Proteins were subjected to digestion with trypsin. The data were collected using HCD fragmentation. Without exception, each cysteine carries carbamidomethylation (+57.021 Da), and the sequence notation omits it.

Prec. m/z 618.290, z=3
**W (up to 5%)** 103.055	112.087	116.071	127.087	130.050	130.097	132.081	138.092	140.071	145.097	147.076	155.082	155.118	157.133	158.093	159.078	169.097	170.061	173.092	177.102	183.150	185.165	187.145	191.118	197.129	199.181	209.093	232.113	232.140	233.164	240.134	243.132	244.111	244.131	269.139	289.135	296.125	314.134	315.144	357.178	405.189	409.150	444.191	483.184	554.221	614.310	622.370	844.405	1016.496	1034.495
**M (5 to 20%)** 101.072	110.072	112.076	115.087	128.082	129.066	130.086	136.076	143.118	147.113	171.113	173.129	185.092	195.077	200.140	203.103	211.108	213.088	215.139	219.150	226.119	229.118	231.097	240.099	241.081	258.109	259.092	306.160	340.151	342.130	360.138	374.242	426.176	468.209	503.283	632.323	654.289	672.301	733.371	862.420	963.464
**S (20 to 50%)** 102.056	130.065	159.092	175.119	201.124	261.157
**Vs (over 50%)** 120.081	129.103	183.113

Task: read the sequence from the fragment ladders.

The 3+ precursor at m/z 618.290 corresponds to a neutral mass of 1851.848 Da.

The y-ion series, read from the C-terminus, with a start of 19.018 (water plus a proton):
y1 147.113: +128.095 = K
y2 261.157: +114.044 = N
y3 374.242: +113.085 = L/I
y4 503.283: +129.041 = E
y5 632.323: +129.040 = E
y6 733.371: +101.048 = T
y7 862.420: +129.049 = tentatively E
y8 963.464: +101.044 = T
y9 1034.495: +71.031 = A
End of the y ladder to MH+: 818.36 = a gap of unknown composition

Starting from a proton (1.007), the b series reads from the N-terminus:
b2 229.118: +228.111 = a gap that could be D + L/I, or E + V, or M + P
b(n) 672.301: +443.183 = a gap of unknown composition

From b 672.301, y 1034.495 and the neutral mass: 147.07 = F

From these steps alone: (228.111 Da)(443.183 Da)FAT(129.049 Da)TEELNK. Each L may be isoleucine.

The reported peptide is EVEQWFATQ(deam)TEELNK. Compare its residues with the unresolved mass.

The gap of 228.111 is EV, calculated 228.111.
The gap of 443.183 is EQW, calculated 443.180.
The gap of 129.049 is Q(deam), calculated 129.043.
The whole peptide comes to 1851.853 Da, against 1851.848 measured.

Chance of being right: 0.99
Ions assigned: 120.081 imm F, 129.103 y1-H2O, 159.092 imm W, 201.124 a2, 102.056 a1, 261.157 y2, 240.099 EQ-H2O internal, 733.371 y6, 231.097 TQ(deam) internal, 258.109 EQ internal, 211.108 b2-H2O, 229.118 b2, 203.103 TQ(deam)-CO internal, 147.113 y1, 374.242 y3, 213.088 TQ(deam)-H2O internal, 360.138 Q(deam)TE internal, 101.072 imm Q, 503.283 y4, 632.323 y5, 340.151 b3-H2O, 130.086 y1-NH3, 241.081 EE-H2O internal, 468.209 b4-H2O, 654.289 b5-H2O, 963.464 y8, 862.420 y7, 426.176 EQW-H2O internal, 259.092 EE internal, 672.301 b5, 342.130 Q(deam)TE-H2O internal, 215.139 EL-CO internal, 244.131 y2-NH3, 357.178 VEQ internal, 155.082 AT-H2O internal, 1016.496 y9-H2O, 173.092 AT internal, 444.191 EQW internal, 844.405 y7-H2O, 243.132 EL internal, 145.097 AT-CO internal, 1034.495 y9, 405.189 WFA internal, 614.310 y5-H2O, 315.144 QW internal